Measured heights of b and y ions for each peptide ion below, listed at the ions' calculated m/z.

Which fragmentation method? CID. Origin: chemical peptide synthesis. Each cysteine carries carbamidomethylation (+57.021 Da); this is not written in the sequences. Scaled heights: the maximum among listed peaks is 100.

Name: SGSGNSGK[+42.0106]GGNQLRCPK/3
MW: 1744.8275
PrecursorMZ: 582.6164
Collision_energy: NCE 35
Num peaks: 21
232.093 3 b3
289.114 1 b4
401.224 1 y6++
403.157 3 b5
404.196 1 y3
458.245 1 y7++
473.205 5 b11++
486.756 9 y8++
490.189 2 b6
515.267 32 y9++
547.211 8 b7
560.297 1 y4
600.319 6 y10++
628.830 63 y11++
672.346 79 y12++
673.381 13 y5
717.316 1 b8
729.368 35 y13++
757.878 100 y14++
801.440 49 y6
829.905 6 y16++

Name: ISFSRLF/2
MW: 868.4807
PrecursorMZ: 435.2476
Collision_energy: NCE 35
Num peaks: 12
166.086 8 y1
201.123 37 b2
279.170 3 y2
335.190 11 y5++
348.192 2 b3
352.708 4 b6++
378.706 3 y6++
522.303 17 y4
591.325 3 b5
669.372 100 y5
704.409 18 b6
756.404 26 y6

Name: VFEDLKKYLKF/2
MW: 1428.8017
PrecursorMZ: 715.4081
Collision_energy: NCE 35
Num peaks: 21
247.144 3 b2
294.181 4 y2
376.187 1 b3
407.265 2 y3
470.305 2 y7++
491.214 3 b4
527.818 3 y8++
568.821 4 b9++
570.329 4 y4
592.340 6 y9++
604.298 3 b5
632.869 100 b10++
665.874 10 y10++
698.424 10 y5
826.519 6 y6
860.488 3 b7
939.603 5 y7
1023.551 4 b8
1054.630 5 y8
1136.635 17 b9
1183.672 4 y9

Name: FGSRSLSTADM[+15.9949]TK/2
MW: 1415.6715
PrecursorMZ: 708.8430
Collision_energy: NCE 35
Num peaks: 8
395.196 30 y3
648.346 20 b6
682.308 10 y6
769.340 10 y7
907.463 20 b9
1022.490 100 b10
1169.526 20 b11
1270.573 20 b12

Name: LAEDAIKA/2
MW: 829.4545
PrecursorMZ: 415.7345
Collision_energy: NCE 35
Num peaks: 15
185.128 38 b2
218.150 15 y2
314.171 10 b3
323.674 27 y6++
331.234 7 y3
359.193 3 y7++
371.211 41 b7++
402.271 9 y4
429.198 5 b4
500.235 9 b5
517.298 19 y5
613.319 35 b6
646.341 100 y6
717.378 22 y7
741.414 15 b7

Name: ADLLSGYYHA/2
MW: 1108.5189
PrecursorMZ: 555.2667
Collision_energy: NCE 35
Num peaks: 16
187.071 2 b2
227.114 5 y2
300.155 28 b3
390.177 10 y3
405.693 1 y7++
413.239 28 b4
462.235 16 y8++
500.271 23 b5
510.743 15 b9++
519.748 5 y9++
610.262 44 y5
697.294 100 y6
720.356 7 b7
810.378 25 y7
883.420 2 b8
923.462 6 y8

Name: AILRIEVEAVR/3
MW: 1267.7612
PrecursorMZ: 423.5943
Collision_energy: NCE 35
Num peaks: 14
185.128 8 b2
274.187 1 y2
287.171 3 y5++
345.224 4 y3
348.724 5 b6++
398.258 5 b7++
462.779 3 b8++
474.267 6 y4
486.285 4 y8++
498.298 1 b9++
542.827 100 y9++
573.336 4 y5
599.369 1 y10++
696.440 3 b6

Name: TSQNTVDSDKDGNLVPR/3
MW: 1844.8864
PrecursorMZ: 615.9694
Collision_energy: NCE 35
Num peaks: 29
189.087 6 b2
242.666 3 y4++
272.172 15 y2
317.146 3 b3
371.240 23 y3
385.711 1 y7++
431.188 5 b4
449.759 13 y8++
484.324 15 y4
507.272 6 y9++
532.236 8 b5
550.788 38 y10++
596.260 73 b11++
598.367 20 y5
608.302 39 y11++
631.305 5 b6
655.389 9 y6
657.836 74 y12++
681.792 10 b13++
708.360 39 y13++
738.334 10 b14++
746.332 7 b7
765.381 100 y14++
770.416 8 y7
787.868 3 b15++
829.411 96 y15++
872.927 16 y16++
898.510 2 y8
948.391 3 b9

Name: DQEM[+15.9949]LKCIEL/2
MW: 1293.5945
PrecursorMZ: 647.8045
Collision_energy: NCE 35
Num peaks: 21
244.093 4 b2
261.145 7 y2
373.135 2 b3
374.229 2 y3
388.223 2 y6++
461.194 4 b7++
517.736 13 b8++
520.171 5 b4
526.262 6 y8++
534.259 9 y4
582.257 100 b9++
590.291 2 y9++
633.255 18 b5
662.354 11 y5
761.350 6 b6
775.438 5 y6
921.380 9 b7
922.474 9 y7
1034.464 51 b8
1051.516 6 y8
1163.507 6 b9

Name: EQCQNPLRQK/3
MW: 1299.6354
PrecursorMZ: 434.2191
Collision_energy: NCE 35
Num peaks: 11
216.140 1 y3++
258.108 1 b2
321.208 17 y5++
378.230 30 y6++
418.139 3 b3
442.259 23 y7++
513.743 7 b8++
522.274 100 y8++
577.772 2 b9++
586.304 2 y9++
641.409 2 y5